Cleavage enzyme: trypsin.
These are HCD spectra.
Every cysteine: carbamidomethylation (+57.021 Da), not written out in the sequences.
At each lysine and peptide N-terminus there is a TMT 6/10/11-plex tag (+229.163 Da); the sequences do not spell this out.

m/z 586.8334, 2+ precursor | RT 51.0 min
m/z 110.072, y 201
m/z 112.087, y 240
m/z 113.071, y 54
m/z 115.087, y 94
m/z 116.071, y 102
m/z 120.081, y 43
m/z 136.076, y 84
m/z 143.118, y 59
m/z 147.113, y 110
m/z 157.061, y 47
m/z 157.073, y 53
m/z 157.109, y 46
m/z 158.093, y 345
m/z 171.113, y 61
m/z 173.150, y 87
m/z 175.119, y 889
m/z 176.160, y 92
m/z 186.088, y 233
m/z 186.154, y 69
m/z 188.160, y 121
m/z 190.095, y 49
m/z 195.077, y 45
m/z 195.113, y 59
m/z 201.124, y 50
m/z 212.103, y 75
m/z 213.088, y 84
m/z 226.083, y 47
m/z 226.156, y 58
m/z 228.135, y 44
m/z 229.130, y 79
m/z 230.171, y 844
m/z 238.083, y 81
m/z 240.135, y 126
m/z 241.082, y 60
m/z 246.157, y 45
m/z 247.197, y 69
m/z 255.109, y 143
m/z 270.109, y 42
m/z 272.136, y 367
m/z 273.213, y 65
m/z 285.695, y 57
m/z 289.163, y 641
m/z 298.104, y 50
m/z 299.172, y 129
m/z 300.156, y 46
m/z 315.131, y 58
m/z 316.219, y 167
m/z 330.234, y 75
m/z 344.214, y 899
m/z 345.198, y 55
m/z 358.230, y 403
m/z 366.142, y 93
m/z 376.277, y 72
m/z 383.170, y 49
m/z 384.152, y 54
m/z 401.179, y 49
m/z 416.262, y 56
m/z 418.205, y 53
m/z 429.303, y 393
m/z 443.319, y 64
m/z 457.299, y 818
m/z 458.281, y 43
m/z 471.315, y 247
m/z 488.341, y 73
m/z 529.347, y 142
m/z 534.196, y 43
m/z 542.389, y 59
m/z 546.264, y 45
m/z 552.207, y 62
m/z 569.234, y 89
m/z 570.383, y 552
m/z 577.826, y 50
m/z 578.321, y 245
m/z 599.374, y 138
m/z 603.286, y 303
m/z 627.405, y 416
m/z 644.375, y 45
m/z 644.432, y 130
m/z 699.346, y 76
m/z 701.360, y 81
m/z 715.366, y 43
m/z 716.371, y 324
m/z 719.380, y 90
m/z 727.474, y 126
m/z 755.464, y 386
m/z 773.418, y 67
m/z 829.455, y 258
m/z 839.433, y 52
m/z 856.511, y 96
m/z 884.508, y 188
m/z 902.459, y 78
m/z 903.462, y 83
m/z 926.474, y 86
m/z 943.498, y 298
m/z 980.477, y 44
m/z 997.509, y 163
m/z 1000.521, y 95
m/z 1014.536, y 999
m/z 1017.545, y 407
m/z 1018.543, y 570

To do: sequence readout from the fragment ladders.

Precursor: m/z 586.8334; charge: 2+; neutral mass: 1171.652 Da.

y ladder, read from the C-terminal end, beginning with water plus a proton (19.018):
y1 175.119: +156.101 = R
y2 289.163: +114.044 = N
y3 418.205: +129.042 = E
y4 546.264: +128.059 = Q
y5 603.286: +57.022 = G
y6 716.371: +113.085 = L/I
y7 829.455: +113.084 = L/I
How far from the last y ion to MH+? 343.20 = N with the terminal +229.16

The b ladder begins at 1.007 (a proton) and is read from the N-terminus:
b1 344.214: +343.207 = N with the terminal +229.16
b2 457.299: +113.085 = L/I
b3 570.383: +113.084 = L/I
b4 627.405: +57.022 = G
b5 755.464: +128.059 = Q
b6 884.508: +129.044 = E
Interval from the last b ion to the full peptide (MH+ less H2O): 270.14 = tentatively N + R, order unknown

The peptide that matches is NILGQENR, with a calculated mass of 1171.651 Da. These steps cannot tell L from I.

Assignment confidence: 0.99
Peak identities: 175.119 = y1; 289.163 = y2; 418.205 = y3; 546.264 = y4; 603.286 = y5; 716.371 = y6; 829.455 = y7; 344.214 = b1; 457.299 = b2; 570.383 = b3; 627.405 = b4; 755.464 = b5; 884.508 = b6; 157.109 = y1-H2O; 158.093 = y1-NH3; 272.136 = y2-NH3; 401.179 = y3-NH3; 699.346 = y6-NH3; 316.219 = a1; 429.303 = a2; 542.389 = a3; 856.511 = a6; 577.826 = precursor-H2O++; 578.321 = precursor-NH3++; 143.118 = int LG-CO; 171.113 = int LG; 186.088 = int GQ; 299.172 = int LGQ; 315.131 = int GQE; 112.087 = immonium R-NH3; 230.171 = tag ion